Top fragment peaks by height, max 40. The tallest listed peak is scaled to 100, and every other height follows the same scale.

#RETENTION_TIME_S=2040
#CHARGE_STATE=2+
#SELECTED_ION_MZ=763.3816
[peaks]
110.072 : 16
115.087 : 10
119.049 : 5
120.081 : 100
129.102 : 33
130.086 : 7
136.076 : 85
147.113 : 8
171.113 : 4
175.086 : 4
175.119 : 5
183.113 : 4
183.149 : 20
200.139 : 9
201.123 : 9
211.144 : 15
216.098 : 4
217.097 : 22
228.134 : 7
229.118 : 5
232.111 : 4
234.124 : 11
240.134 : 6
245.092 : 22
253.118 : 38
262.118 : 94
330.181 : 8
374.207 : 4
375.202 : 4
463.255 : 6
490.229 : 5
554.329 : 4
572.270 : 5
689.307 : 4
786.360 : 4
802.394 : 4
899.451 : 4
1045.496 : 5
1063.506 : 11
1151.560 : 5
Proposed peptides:
1. FNIDTEKTNPLYA, probability 90%
Molecular formula: C69H104N16O23
Calculated mass: 1524.7460 Da
Precursor mass error: +1.7 ppm
Matched intensity: 75%
Cleavages seen: 5 of 12
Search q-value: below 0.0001
Marked peaks: {"253.12": "y2 +YA", "463.26": "y4 +PL", "1151.56": "y10", "262.12": "b2 +FN", "375.20": "b3 +I", "490.23": "b4 +D", "1063.51": "b9", "245.09": "b2-NH3", "1045.50": "b9-H2O", "572.27": "b10-NH3^2", "234.12": "a2", "183.15": "internal-PL-CO", "200.14": "internal-NI-CO", "201.12": "internal-ID-CO", "211.14": "internal-PL", "216.10": "internal-TN", "228.13": "internal-NI", "229.12": "internal-ID", "374.21": "internal-PLY", "120.08": "imm. F", "136.08": "imm. Y"}

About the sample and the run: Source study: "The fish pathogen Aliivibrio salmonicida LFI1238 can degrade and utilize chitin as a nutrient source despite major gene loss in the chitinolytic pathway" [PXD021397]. The sample analysed here came from Aliivibrio salmonicida LFI1238. The sample: strain: LFI1238; medium: minimal medium with 1% beta-chitin as sole carbon source; time: mid-exponential phase. The protease here was trypsin. The instrument in this experiment was Q Exactive; ions were fragmented by HCD.